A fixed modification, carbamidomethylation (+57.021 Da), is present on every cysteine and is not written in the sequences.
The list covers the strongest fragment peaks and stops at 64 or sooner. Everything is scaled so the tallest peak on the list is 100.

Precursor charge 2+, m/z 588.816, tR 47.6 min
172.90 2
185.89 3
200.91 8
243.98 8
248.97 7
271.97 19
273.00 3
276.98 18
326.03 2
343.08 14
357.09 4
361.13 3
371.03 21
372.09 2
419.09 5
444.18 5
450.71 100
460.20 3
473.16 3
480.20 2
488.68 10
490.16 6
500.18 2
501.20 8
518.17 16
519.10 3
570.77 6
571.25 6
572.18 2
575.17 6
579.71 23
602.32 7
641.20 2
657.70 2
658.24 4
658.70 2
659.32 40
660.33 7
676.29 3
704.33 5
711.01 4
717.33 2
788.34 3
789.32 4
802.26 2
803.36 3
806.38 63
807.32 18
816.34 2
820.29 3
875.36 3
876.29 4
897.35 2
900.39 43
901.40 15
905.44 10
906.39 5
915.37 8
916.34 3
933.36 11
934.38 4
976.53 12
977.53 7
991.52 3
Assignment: AEAVFGTGSLPK
Assignment confidence: high
Modifications: none
Monoisotopic mass: 1175.6186 Da
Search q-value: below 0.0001
Neutral mass: 1175.617 Da
Residues the ladder does not order: A1-E2, P11-K12
Interpreted peaks: 172.90 -> a2, 200.91 -> b2, 243.98 -> y2 or a3, 271.97 -> b3, 343.08 -> a4, 357.09 -> y3, 371.03 -> b4, 372.09 -> b4 isotope, 444.18 -> y4, 488.68 -> y10++, 490.16 -> a5, 500.18 -> b5-H2O, 501.20 -> y5, 518.17 -> b5, 519.10 -> b5 isotope, 575.17 -> b6, 579.71 -> precursor-H2O++, 602.32 -> y6, 641.20 -> y7-H2O, 658.24 -> b7-H2O, 659.32 -> y7, 660.33 -> y7 isotope, 676.29 -> b7, 788.34 -> y8-H2O, 789.32 -> y8-NH3, 802.26 -> b9-H2O, 806.38 -> y8, 807.32 -> y8 isotope, 820.29 -> b9, 905.44 -> y9, 906.39 -> y9 isotope, 915.37 -> b10-H2O, 916.34 -> b10-H2O isotope, 933.36 -> b10, 934.38 -> b10 isotope, 976.53 -> y10, 977.53 -> y10 isotope

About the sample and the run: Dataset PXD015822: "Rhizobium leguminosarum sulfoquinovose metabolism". Material from Rhizobium cf. leguminosarum was analysed. Proteolytic enzyme: trypsin. Mass spectrometer: LTQ Orbitrap Elite. Fragmentation method: CID. Expect fragment mass errors of up to 0.5 m/z.